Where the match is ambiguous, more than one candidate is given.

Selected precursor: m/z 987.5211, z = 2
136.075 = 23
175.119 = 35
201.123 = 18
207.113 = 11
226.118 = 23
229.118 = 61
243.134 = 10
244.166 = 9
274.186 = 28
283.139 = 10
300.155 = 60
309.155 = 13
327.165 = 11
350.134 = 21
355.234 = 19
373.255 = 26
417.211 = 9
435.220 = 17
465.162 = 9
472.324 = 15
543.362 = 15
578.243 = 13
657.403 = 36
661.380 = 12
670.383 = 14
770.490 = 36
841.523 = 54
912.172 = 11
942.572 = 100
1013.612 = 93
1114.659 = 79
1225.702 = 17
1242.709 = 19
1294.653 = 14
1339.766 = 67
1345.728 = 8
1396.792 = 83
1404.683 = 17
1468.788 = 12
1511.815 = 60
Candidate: IDAYDGPQTATALNAVVVR (confidence 99%)
Mods: none
Mass error: +3.0 ppm
Explained intensity: 87%
Bonds covered: 17 of 18
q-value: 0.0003
Residues whose order the peaks leave open: I1-D2
Fragment assignments:
y9 942.572
y10 1013.612
y14 1396.792
y11 1114.659
y13 1339.766
b2 229.118
b3 300.155
y15 1511.815
y8 841.523
y7 770.490
y6 657.403
y1 175.119
y2 274.186
y3 373.255
int PQ 226.118
imm. Y 136.075
int DAY 350.134
y12 1242.709
a2 201.123
y4 472.324
y5 543.362
y13 2+ 670.383
b5 578.243
int PQT-H2O 309.155
y13-H2O 2+ 661.380
int PQT 327.165
int GPQ 283.139
int DAYD 465.162

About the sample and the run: The peptides come from proteins digested with trypsin. Instrument of acquisition: Q Exactive.